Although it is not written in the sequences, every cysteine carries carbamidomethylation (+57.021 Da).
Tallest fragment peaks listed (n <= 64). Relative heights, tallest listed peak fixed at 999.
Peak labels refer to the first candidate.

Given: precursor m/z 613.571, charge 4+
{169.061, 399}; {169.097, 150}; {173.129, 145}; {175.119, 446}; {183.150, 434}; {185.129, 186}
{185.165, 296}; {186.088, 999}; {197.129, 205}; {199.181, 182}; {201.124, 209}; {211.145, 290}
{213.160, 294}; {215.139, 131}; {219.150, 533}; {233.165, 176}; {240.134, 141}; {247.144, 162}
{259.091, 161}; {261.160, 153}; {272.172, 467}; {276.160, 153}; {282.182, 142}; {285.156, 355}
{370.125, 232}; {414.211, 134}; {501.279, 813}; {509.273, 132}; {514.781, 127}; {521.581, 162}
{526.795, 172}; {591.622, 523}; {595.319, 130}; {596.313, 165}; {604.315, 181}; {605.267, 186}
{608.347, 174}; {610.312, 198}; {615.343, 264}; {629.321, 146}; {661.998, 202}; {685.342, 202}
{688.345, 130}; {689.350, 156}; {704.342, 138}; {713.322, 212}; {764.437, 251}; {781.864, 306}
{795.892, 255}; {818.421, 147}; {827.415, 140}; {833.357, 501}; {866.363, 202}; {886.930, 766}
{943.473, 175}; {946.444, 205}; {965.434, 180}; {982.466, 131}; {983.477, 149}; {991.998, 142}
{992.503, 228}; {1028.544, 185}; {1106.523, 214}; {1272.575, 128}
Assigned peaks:
175.119  y1
501.279  y4
833.357  y7
946.444  y8
781.864  y14^2
521.581  y14^3
886.930  y16^2
591.622  y16^3
943.473  y17^2
629.321  y17^3
991.998  y18^2
685.342  y19^3
186.088  b2
285.156  b3
983.477  y18-17^2
169.061  b2-17
169.097  internal AP
183.150  internal PL-28
185.129  internal LA
185.165  internal VL-28
211.145  internal PL
213.160  internal VL
282.182  internal LAP
992.503  y18^2 isotope
Candidate sequences: {"GQVLAPLPLHGVADHLGCDPQTR": "good", "GQVLAPLPIHGVADHLGCDPQTR": "speculative"}
The sequence fits with Ile and with Leu.
PTMs: only the fixed ones; Chemical formula: C106H171N33O32S; Intensity explained: 52%; Cleavages seen: 11 of 22; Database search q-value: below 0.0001; Measured neutral mass: 2450.255 Da

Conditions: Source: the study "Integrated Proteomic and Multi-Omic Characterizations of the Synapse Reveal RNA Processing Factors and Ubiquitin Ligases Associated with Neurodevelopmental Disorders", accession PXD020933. Species in the dataset: Homo sapiens and Mus musculus. The study maps the composition of the excitatory synapse by proteomics of postsynaptic density (PSD) preparations from human iPSC-derived induced neurons and third-trimester fetal human cortex. It also maps the interactors of the neurodevelopmental disorder proteins CUL3 and DDX3X by immunoprecipitation from adult mouse cortex, with IgG as control. Sample details: strain: hiPSC-derived induced neurons; material: induced neurons; time: 3 weeks; extract: postsynaptic density fraction. Cleavage enzyme: trypsin. Measured on Q Exactive (HCD).